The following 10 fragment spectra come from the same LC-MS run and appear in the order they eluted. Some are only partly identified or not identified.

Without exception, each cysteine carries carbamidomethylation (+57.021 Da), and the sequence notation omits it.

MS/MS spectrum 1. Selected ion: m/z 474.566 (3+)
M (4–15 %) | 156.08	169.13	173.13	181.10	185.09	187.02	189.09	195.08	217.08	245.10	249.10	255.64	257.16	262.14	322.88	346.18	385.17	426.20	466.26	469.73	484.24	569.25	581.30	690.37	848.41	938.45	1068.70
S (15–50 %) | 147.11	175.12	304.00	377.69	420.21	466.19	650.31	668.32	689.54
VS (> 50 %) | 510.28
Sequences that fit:
  VPSEAPSPM[Oxidation]PTHR - fairly high
Monoisotopic mass: 1420.6769 Da
Identified fragments: 169.13 = a2, 175.12 = y1, 185.09 = int(PS), 217.08 = int(SE), 245.10 = int(PM[Oxidation]), 255.64 = y4^2, 377.69 = y6^2, 385.17 = int(PSEA), 469.73 = y8^2, 484.24 = b5, 510.28 = y4, 581.30 = b6, 650.31 = b7-H2O, 668.32 = b7, 690.37 = y6-CH4SO, 848.41 = b9-CH4SO, 938.45 = y8

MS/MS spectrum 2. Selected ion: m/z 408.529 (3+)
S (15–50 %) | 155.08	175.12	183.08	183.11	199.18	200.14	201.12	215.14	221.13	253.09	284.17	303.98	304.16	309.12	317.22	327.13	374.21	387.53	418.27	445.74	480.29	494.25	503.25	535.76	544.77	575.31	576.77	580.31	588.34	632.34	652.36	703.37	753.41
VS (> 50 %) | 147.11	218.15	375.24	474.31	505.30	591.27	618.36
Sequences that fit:
  AM[Oxidation]DHTFSTVAK - high
Monoisotopic mass: 1222.5652 Da
Identified fragments: 147.11 = y1, 155.08 = b2-CH4SO, 200.14 = y2-H2O, 201.12 = y2-NH3, 218.15 = y2, 317.22 = y3, 418.27 = y4, 445.74 = y8^2, 494.25 = y9-H2O^2, 503.25 = y9^2, 505.30 = y5, 576.77 = y10^2, 652.36 = y6, 753.41 = y7

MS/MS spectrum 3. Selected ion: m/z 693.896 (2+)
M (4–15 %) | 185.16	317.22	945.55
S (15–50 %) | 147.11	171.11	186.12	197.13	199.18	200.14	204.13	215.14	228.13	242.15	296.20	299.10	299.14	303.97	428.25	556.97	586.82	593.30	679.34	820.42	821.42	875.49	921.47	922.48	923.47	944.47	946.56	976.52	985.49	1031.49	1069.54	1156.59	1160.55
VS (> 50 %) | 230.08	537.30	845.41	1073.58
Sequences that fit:
  LTVPTGLSVTSPSK - fairly high
Monoisotopic mass: 1385.7766 Da
Identified fragments: 147.11 = y1, 197.13 = b2-H2O, 215.14 = b2, 296.20 = b3-H2O, 537.30 = y11^2, 586.82 = y12^2, 875.49 = y9, 976.52 = y10, 1073.58 = y11

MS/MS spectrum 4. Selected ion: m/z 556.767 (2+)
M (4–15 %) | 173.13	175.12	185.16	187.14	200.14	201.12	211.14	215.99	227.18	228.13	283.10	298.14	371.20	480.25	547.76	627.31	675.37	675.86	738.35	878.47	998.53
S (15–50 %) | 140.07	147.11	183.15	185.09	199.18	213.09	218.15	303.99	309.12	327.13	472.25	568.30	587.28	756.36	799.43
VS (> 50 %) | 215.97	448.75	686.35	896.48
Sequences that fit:
  QDIEFFDAK - fairly high
Monoisotopic mass: 1111.5186 Da
Identified fragments: 147.11 = y1, 200.14 = y2-H2O, 201.12 = y2-NH3, 218.15 = y2, 480.25 = y4, 547.76 = precursor-H2O^2, 627.31 = y5, 738.35 = y6-H2O, 756.36 = y6
Probably co-isolated: ETNLDSLPLVDTHSK/3 at m/z 556.95, with 371.20 = y3, 472.25 = y4, 587.28 = y5, 686.35 = y6, 799.43 = y7, 896.48 = y8

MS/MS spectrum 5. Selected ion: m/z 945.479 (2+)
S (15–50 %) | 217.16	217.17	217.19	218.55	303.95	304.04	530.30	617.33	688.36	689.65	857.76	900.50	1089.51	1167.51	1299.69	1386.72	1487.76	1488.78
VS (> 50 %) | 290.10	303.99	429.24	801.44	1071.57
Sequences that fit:
  SSDLTSDLGNVLASTPNAK - high
Monoisotopic mass: 1888.9378 Da
Identified fragments: 290.10 = b3, 429.24 = y4, 530.30 = y5, 617.33 = y6, 688.36 = y7, 801.44 = y8, 900.50 = y9, 1071.57 = y11, 1089.51 = b11, 1299.69 = y13, 1386.72 = y14, 1487.76 = y15

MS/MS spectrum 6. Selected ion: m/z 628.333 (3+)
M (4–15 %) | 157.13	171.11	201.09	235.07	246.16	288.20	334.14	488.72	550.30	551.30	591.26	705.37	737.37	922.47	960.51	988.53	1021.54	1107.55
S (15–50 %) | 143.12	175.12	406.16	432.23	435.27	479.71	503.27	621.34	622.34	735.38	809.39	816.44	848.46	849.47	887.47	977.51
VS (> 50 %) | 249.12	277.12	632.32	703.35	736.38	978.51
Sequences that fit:
  EALTSESDISIAHVLAAR - low
  M[Oxidation]GYNIGVRLIEDFLAR - very low
Identified fragments (first sequence): 175.12 = y1, 201.09 = b2, 246.16 = y2, 622.34 = precursor-H2O^3
Probably co-isolated: FEELNADLFR/2 at m/z 627.31, with 277.12 = b2, 406.16 = b3, 435.27 = y3, 550.30 = y4, 621.34 = y5, 735.38 = y6, 848.46 = y7, 977.51 = y8

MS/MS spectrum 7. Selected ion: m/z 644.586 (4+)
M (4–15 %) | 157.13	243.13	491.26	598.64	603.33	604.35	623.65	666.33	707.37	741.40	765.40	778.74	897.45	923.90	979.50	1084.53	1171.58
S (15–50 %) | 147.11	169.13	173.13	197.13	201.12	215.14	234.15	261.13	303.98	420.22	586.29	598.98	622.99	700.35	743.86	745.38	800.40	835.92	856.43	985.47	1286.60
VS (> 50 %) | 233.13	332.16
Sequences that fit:
  ELVDTAHSM[Oxidation]GITVLLDVVHSHASK - fairly high
Monoisotopic mass: 2574.3112 Da
Identified fragments: 147.11 = y1, 215.14 = a2, 234.15 = y2, 243.13 = b2, 603.33 = y11^2, 666.33 = y6, 745.38 = y21^3, 765.40 = y7, 856.43 = b16^2, 979.50 = y9, 1171.58 = b22^2
Probably co-isolated: M[Oxidation]IALSIDSVEDHLAWSK/3 at m/z 644.32, with 261.13 = b2, 332.16 = b3, 420.22 = y3, 491.26 = y4, 604.35 = y5, 741.40 = y6, 985.47 = y8, 1286.60 = y11

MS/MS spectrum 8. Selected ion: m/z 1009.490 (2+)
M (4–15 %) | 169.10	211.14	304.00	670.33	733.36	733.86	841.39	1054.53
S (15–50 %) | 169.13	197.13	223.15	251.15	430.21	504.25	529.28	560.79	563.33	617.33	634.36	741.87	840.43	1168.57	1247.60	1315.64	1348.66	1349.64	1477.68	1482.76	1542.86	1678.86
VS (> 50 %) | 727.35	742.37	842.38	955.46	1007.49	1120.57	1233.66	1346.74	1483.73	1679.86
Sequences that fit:
  AVADALETGEEDVVMEALR - low
Identified fragments: 670.33 = b7, 1247.60 = y11, 1348.66 = y12, 1477.68 = y13

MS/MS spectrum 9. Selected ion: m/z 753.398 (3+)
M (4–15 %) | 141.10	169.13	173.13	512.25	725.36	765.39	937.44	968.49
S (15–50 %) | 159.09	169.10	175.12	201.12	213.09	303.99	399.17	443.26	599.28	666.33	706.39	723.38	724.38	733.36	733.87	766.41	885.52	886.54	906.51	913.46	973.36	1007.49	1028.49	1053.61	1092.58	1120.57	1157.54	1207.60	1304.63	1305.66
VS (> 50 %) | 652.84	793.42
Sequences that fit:
  LGFDVSEGEVTAPAPAACLILK - low
Identified fragments: 443.26 = y8^2, 885.52 = y8, 1053.61 = y10
Probably co-isolated: ISPDWISSMSIIR/2 at m/z 752.90, with 175.12 = y1, 201.12 = b2, 599.28 = b5, 706.39 = y6, 793.42 = y7, 906.51 = y8, 1092.58 = y9

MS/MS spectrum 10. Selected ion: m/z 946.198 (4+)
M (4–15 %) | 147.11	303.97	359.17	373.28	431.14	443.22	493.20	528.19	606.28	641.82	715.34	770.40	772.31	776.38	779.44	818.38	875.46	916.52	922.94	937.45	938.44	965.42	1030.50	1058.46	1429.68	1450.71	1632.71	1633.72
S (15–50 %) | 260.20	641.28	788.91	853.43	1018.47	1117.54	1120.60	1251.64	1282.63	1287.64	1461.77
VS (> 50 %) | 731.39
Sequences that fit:
  GGSGAYITCAPFNPTTENVSTNIFPLLEDHTSENK - low
Identified fragments: 147.11 = y1, 493.20 = b6, 606.28 = b7, 641.82 = y11^2, 715.34 = y6, 922.94 = y16^2, 1282.63 = y11, 1429.68 = y12
Probably co-isolated: AELEYGLVAEAEAEAAEK/2 at m/z 946.96, with 776.38 = b7, 818.38 = y8, 1018.47 = y10, 1117.54 = y11, 1287.64 = y13, 1450.71 = y14

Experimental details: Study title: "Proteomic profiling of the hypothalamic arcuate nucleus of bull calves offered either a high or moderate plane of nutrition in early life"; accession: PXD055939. Derived from Bos taurus. The study asks how a high versus moderate plane of nutrition from 2 to 12 weeks of age affects the proteome of the hypothalamic arcuate nucleus in dairy bull calves, in the context of earlier reproductive development. Arcuate nucleus tissue was collected at 12 weeks of age from calves in both diet groups and analysed by label-free proteomics, alongside miRNA and mRNA sequencing. Recorded for this sample: material: hypothalamic arcuate nucleus. The proteins underwent trypsin digestion. Peptides were fragmented with HCD and the spectra were recorded on Q Exactive HF.